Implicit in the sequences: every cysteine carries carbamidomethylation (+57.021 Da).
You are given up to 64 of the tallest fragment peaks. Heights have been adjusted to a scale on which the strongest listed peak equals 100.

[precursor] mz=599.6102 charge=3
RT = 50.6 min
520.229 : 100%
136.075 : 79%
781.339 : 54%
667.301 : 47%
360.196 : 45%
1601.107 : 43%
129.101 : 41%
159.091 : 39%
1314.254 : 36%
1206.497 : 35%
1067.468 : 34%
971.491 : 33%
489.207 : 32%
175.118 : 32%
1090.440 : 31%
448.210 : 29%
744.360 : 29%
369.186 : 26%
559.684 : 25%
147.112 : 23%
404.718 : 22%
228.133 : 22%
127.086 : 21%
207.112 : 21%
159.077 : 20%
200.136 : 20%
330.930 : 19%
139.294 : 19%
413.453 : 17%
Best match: TSWNLQTGGANFCGQR
Assignment confidence: 90%
Chemical formula: C75H113N25O25S; Monoisotopic mass: 1795.8060 Da; Precursor mass error: +1.5 ppm; Matched intensity: 39%; Backbone bonds with an ion: 7 of 15; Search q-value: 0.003; Taxon: Paramecium tetraurelia; Precursor neutral mass: 1795.809 Da
Peak identities: y4 = 520.229 | y6 = 781.339 | y5 = 667.301 | y3 = 360.196 | immonium W = 159.091 | y10 = 1067.468 | b4 = 489.207 | y1 = 175.118

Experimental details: Taxon: Paramecium tetraurelia. The peptides come from proteins digested with trypsin. Measurements were performed with timsTOF Pro 2 as the instrument.